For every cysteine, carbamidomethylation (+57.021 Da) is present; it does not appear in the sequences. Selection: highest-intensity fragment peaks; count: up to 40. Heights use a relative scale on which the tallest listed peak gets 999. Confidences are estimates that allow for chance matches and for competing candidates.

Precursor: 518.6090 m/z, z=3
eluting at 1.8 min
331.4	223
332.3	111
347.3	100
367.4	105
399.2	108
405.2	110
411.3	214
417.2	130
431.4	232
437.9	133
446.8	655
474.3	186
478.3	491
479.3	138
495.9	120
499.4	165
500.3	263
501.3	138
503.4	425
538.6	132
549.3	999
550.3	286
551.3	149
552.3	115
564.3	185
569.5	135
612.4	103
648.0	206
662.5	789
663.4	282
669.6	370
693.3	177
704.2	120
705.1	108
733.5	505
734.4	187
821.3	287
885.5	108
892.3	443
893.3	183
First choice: SESLFEQALAFALK
Estimated confidence: medium
Other candidates: SESIFEQALAFALK (very low)
Peak labels, assuming the first:
- 478.3: y(4)
- 549.3: y(5) +A
- 662.5: y(6) +L
- 733.5: y(7) +A
- 367.4: y(7)++
- 431.4: y(8)++ +Q
- 495.9: y(9)++ +E
- 569.5: y(10)++ +F
- 669.6: y(12)++ +SL
- 417.2: b(4)
- 564.3: b(5) +F
- 693.3: b(6) +E
- 821.3: b(7) +Q
- 411.3: b(7)++
- 892.3: b(8) +A
- 446.8: b(8)++
- 503.4: b(9)++ +L
- 612.4: b(11)++ +AF
- 648.0: b(12)++ +A
- 399.2: b(4)-H2O
- 437.9: b(8)-H2O++
- 479.3: y(4) isotope
- 550.3: y(5) isotope
- 663.4: y(6) isotope
- 734.4: y(7) isotope
- 893.3: b(8) isotope

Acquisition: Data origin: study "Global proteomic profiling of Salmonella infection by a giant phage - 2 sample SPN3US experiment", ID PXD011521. The protein sample was treated with trypsin for digestion. Instrument for these spectra: LTQ Orbitrap Velos. The fragment scans are low resolution (about ±0.5 m/z).